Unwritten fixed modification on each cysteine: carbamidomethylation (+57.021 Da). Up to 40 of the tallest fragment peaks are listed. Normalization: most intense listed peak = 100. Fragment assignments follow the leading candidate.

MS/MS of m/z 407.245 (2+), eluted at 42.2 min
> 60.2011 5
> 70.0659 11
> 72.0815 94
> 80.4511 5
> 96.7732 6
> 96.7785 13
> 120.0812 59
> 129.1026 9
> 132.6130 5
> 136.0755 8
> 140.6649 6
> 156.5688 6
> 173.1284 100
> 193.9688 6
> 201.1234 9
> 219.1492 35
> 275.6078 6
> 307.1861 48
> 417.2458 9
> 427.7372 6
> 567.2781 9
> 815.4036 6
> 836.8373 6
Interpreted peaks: 70.07 -> P immonium, 72.08 -> V immonium, 129.10 -> y1-H2O, 173.13 -> a2, 201.12 -> b2, 307.19 -> y6++, 417.25 -> y4
Top hit: TVPVNVGK
Certainty: 75%
Not ruled out: none of these, probability 25%
Measured neutral mass: 812.475 Da

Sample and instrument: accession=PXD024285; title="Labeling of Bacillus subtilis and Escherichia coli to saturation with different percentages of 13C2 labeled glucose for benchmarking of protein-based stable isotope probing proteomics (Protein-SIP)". Organisms in this study: Escherichia coli and Bacillus subtilis subsp. subtilis 6051-HGW. The sample: strain: ATCC 6051; material: cells; medium: Bacillus minimal medium with glucose; treatment: glucose-2-13C labeling; dose: 0% 13C2 glucose (natural abundance). Proteolysis was carried out with trypsin. MS/MS on Q Exactive Plus, fragmentation by HCD.